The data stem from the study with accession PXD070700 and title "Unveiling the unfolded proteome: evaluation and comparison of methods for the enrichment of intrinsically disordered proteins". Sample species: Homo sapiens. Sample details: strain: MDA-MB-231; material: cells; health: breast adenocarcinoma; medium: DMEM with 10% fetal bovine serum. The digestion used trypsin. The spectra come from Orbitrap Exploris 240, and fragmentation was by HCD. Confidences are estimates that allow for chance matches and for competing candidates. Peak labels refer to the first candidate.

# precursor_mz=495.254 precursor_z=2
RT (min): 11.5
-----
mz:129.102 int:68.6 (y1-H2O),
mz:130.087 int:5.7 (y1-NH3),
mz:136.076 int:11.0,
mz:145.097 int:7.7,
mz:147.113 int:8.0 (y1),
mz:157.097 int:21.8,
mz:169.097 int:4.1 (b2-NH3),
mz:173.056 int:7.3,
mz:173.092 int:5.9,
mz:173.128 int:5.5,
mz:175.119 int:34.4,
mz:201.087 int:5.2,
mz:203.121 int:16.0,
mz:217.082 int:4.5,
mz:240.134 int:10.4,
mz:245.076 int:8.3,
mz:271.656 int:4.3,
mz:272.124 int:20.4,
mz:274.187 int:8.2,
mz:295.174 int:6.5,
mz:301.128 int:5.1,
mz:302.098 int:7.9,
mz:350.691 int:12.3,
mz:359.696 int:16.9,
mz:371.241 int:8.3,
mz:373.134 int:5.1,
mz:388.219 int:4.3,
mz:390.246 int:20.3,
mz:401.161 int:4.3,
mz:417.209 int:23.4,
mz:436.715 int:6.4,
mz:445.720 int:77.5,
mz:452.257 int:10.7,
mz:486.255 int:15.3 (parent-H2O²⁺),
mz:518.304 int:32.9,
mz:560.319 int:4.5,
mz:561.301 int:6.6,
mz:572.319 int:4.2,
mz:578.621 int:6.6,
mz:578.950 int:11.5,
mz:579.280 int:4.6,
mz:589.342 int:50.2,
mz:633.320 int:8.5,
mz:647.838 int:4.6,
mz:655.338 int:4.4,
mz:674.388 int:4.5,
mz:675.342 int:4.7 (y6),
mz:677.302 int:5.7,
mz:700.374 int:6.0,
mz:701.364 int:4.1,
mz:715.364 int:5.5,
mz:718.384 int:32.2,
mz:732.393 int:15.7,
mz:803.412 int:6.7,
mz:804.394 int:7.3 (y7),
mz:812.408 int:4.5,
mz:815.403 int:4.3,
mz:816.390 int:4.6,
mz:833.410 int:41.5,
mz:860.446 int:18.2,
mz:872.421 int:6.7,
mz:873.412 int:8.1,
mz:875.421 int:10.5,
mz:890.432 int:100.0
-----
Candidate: KGEAQQSNK
Confidence: moderate
Another precursor seems to contribute: KGEITGEVR (2+), giving 175.119 [y1], 274.187 [y2], 561.301 [y5], 674.388 [y6], 715.364 [b7], 860.446 [y8]